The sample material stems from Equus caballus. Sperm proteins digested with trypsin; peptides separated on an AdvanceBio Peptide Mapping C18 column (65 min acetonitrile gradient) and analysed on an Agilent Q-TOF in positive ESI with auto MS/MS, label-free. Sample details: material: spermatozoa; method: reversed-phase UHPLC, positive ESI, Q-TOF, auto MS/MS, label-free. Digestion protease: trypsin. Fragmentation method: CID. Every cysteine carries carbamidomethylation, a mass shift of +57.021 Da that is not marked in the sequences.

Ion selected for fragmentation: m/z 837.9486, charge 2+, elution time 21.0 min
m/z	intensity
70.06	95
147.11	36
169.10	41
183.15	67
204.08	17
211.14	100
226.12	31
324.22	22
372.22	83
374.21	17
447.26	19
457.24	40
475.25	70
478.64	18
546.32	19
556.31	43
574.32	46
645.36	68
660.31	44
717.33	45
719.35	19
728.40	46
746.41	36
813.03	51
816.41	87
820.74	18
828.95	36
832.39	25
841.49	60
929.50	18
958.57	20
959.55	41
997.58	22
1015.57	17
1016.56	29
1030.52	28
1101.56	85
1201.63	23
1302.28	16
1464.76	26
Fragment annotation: 147.11 is y1, 372.22 is y3, 660.31 is y5, 717.33 is y6, 816.41 is y7, 929.50 is y8, 1030.52 is y9, 1101.56 is y10, 1464.76 is y13, 211.14 is b2, 374.21 is b3, 475.25 is b4, 574.32 is b5, 645.36 is b6, 746.41 is b7, 958.57 is b9, 1015.57 is b10, 457.24 is b4-H2O, 556.31 is b5-H2O, 728.40 is b7-H2O, 841.49 is b8-H2O, 997.58 is b10-H2O, 183.15 is a2, 546.32 is a5, 828.95 is parent-H2O++, 226.12 is internal-QP, 70.06 is Imm-P
Sequence: PIYTVATIVGCQPQK
Confidence: 99%
Other contenders: -
Mods: only the fixed ones; Formula: C75H123N19O22S; Calculated mass: 1673.8811 Da; Explained intensity: 79%; Bonds covered: 11 of 14; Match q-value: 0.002; Protein: Actin like 9 (A0A3Q2HAZ2); Protein's organism: Equus caballus; Precursor neutral mass: 1673.883 Da